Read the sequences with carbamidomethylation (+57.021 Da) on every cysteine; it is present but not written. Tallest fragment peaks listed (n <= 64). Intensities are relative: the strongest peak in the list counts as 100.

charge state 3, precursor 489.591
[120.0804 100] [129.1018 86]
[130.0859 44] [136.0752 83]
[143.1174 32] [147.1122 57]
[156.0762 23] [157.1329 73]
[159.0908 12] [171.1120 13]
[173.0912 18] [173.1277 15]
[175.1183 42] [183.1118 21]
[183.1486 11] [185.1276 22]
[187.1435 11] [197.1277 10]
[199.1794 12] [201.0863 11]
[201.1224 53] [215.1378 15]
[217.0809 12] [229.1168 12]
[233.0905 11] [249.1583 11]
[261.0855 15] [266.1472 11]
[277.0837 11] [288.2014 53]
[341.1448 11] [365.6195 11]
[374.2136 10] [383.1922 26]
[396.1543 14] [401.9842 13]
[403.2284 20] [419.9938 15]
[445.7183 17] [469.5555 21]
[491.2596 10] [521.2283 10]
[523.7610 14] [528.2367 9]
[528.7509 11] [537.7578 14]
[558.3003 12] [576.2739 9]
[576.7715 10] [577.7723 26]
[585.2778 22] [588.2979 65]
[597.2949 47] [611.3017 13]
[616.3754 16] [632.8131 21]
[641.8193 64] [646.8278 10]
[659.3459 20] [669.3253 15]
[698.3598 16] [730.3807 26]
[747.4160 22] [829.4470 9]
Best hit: none found

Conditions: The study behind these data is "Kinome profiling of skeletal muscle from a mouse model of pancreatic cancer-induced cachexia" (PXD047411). In terms of species, the sample is from Mus musculus. Recorded for this sample: strain: C57BL/6J; material: quadriceps muscle; extract: multiplexed kinase inhibitor bead enrichment. The digestion used trypsin. Fragment spectra were generated by HCD and measured on Q Exactive HF.